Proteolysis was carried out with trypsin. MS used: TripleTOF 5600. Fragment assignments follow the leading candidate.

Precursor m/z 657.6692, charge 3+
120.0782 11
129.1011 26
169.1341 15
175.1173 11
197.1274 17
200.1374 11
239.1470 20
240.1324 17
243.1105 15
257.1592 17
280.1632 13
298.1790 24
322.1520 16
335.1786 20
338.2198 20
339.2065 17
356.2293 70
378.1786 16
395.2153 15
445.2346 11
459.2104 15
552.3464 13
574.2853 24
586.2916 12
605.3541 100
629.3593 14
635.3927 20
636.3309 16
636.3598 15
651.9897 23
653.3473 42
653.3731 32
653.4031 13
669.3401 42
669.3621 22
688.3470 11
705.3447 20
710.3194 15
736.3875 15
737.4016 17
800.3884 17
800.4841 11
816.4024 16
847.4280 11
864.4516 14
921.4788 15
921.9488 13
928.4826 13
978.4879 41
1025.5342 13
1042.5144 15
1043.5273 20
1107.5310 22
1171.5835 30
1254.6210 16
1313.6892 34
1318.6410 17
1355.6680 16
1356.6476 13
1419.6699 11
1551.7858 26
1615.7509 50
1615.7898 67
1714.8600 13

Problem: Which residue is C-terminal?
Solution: It is arginine (R).

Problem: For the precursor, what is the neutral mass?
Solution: Neutral mass: 1969.986 Da; formula: (m/z − 1.00728) × 3.

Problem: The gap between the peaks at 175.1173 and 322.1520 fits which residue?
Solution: The spacing of 147.0347 matches methionine (M) with oxidation, whose residue mass is 147.0354.

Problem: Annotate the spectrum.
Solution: 356.2293 b(3), 1615.7898 y(14), 669.3401 y(5), 978.4879 y(9)-CH4SO, 574.2853 internal PVTFE, 651.9897 parent-NH3 3+, 1107.5310 y(10)-CH4SO, 239.1470 b(2)-H2O, 335.1786 y(5) 2+, 338.2198 b(3)-H2O, 635.3927 b(6)-H2O, 240.1324 b(2)-NH3, 257.1592 b(2), 339.2065 b(3)-NH3, 800.3884 y(6), 636.3309 parent-CH4SO 3+, 322.1520 y(2), 636.3598 b(6)-NH3, 710.3194 y(12) 2+, 395.2153 y(3)-CH4SO, 459.2104 y(3), 736.3875 y(6)-CH4SO, 864.4516 y(7)-CH4SO, 653.4031 b(6), 1025.5342 b(10)-H2O, 921.9488 y(16) 2+, 552.3464 b(5), 1714.8600 y(15), 1419.6699 y(12), 120.0782 b(2)-H2O 2+, 175.1173 y(1)

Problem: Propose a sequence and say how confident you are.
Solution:
#1 KQVPVTFEGGQMPIHM[Oxidation]R 0.99

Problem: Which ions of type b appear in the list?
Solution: b2, b3, b5 and b6.

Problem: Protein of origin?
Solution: Large ribosomal subunit protein uL15 (rplO, P9WHD7, Mycobacterium tuberculosis), residues 43 to 59.

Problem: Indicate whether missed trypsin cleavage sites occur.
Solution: The enzyme failed to cut after K1, giving a count of 1.